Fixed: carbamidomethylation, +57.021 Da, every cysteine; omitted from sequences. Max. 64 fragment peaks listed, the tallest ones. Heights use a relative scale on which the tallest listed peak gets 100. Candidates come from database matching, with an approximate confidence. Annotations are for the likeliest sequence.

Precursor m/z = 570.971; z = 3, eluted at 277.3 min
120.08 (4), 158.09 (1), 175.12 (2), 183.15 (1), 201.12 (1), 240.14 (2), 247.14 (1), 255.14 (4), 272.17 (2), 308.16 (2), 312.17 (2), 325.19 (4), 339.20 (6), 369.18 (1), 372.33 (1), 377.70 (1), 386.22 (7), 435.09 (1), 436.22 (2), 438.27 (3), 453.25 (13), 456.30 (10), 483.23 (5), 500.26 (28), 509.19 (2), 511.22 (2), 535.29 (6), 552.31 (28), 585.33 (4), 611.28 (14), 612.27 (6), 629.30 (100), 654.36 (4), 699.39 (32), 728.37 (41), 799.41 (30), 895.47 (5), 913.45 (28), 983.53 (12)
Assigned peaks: 175.12 y1 +R, 272.17 y2 +P, 386.22 y4 +GG, 500.26 y5 +N, 629.30 y6 +E, 728.37 y7 +V, 799.41 y8 +A, 913.45 y9 +N, 325.19 b3 +NPI, 453.25 b4 +Q, 552.31 b5 +V, 699.39 b6 +F, 983.53 b9 +VNA, 158.09 y1-NH3, 255.14 y2-NH3, 312.17 y3-NH3, 369.18 y4-NH3, 483.23 y5-NH3, 611.28 y6-H2O, 612.27 y6-NH3, 308.16 b3-NH3, 436.22 b4-NH3, 535.29 b5-NH3, 895.47 b8-NH3, 247.14 int VF, 339.20 int PIQ, 438.27 int PIQV, 120.08 F immonium
Proposed sequence: NPIQVFVNAVENGGPR [99%]
Monoisotopic mass: 1709.8849 Da
Matched intensity: 93%
From protein: 40S ribosomal protein S5, putative (BN1205_102420, B9PPE8)
Residues: 95-110
Precursor neutral mass: 1709.891 Da

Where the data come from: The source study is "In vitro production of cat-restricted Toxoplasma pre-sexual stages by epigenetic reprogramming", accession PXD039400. Species listed for the study: Homo sapiens and Toxoplasma gondii RH. Recorded for this sample: strain: RH AP2XII-1 mAID / AP2XI-2 mAID; material: infected human foreskin fibroblast cells; genotype: AP2XII-1 and AP2XI-2 conditional double knockdown (auxin-inducible degron); treatment: indole-3-acetic acid (AP2 depletion); time: 48 h; medium: DMEM with 10% fetal bovine serum. The proteins underwent trypsin digestion. The instrument was Q Exactive HF.